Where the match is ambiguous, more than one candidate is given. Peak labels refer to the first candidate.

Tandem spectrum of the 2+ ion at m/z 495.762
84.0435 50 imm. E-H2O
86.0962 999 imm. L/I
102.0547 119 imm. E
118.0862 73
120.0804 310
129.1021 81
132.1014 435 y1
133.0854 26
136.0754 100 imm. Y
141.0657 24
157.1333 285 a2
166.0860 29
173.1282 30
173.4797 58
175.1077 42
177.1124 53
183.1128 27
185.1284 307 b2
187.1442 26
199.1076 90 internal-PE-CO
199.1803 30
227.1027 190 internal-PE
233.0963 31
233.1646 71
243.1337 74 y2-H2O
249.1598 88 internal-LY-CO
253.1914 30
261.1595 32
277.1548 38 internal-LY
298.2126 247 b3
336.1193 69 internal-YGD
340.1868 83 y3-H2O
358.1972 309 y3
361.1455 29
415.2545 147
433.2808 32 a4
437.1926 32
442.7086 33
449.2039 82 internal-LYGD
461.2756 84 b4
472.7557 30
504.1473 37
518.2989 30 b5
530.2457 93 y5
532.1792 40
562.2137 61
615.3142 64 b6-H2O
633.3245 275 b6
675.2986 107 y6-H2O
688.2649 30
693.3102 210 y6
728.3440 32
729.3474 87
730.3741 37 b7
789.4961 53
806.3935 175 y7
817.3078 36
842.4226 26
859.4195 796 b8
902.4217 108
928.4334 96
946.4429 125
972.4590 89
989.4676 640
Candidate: ALLYGDPEL
Assignment confidence: confident
Modified residues: none | Elemental formula: C46H71N9O15 | Theoretical neutral mass: 989.5070 Da | Backbone bonds with an ion: 7 of 8 | Source protein: EMILIN-1 (EMILIN1, Q9Y6C2) | Position in protein: 1005-1013 | Stretches of unproven order: A1-L2

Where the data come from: Species: Homo sapiens. Conditions of this sample: run type: fraction series; strain: SK-N-MC expressing HLA-A*02:01; material: cells; health: Ewing sarcoma; treatment: untreated; extract: HLA class I peptides (bb7.2 immunoprecipitation); fraction: 4. The workflow contained no protease digestion step. Measured on Orbitrap Fusion.